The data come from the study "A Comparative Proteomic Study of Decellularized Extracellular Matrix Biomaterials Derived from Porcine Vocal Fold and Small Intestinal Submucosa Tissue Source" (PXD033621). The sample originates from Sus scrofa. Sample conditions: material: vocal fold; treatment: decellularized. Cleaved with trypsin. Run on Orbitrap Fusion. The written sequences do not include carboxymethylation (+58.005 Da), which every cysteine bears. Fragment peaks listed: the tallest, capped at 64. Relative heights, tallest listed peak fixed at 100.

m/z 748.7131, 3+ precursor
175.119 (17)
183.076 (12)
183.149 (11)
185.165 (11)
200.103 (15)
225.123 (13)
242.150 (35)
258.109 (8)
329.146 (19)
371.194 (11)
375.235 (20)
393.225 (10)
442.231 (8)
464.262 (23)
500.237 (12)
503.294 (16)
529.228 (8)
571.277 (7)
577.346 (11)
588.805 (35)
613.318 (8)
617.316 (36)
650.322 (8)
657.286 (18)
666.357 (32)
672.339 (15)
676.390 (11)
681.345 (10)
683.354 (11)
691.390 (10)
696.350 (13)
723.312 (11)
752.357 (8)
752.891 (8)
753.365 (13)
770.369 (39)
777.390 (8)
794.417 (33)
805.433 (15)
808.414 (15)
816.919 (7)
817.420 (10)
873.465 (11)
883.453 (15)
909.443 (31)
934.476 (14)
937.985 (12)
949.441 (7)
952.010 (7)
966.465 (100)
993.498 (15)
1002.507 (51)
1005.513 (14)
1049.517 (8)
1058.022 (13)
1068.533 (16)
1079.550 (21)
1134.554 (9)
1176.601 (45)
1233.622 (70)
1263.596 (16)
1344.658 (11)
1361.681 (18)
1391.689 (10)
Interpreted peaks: 175.119 -> y1, 375.235 -> y3, 503.294 -> y4, 666.357 -> y5, 794.417 -> y6, 909.443 -> y7, 966.465 -> y8, 1079.550 -> y9, 1176.601 -> y10, 588.805 -> y10++, 1233.622 -> y11, 617.316 -> y11++, 1361.681 -> y12, 681.345 -> y12++, 200.103 -> b2, 329.146 -> b3, 529.228 -> b5, 657.286 -> b6, 770.369 -> b7, 883.453 -> b8, 1068.533 -> b10, 777.390 -> y6-NH3, 949.441 -> y8-NH3, 1344.658 -> y12-NH3, 672.339 -> y12-H2O++, 183.076 -> b2-NH3, 752.357 -> b7-H2O, 993.498 -> b9-H2O, 258.109 -> int QE, 442.231 -> int AEQL
Possible sequences:
* AQEAEQLLQGPLGDQYQTVR, probability 99%
Mass error: -0.3 ppm | Intensity explained: 61% | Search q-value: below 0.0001 | Observed mass: 2243.117 Da
Another precursor seems to contribute: LQEEIQLKEEAENNLAAFR/3 at m/z 749.05, with 242.150 -> b2, 371.194 -> b3, 393.225 -> y3, 464.262 -> y4, 500.237 -> b4, 577.346 -> y5, 613.318 -> b5, 691.390 -> y6, 805.433 -> y7, 934.476 -> y8, 1005.513 -> y9, 1134.554 -> y10, 1263.596 -> y11, 1391.689 -> y12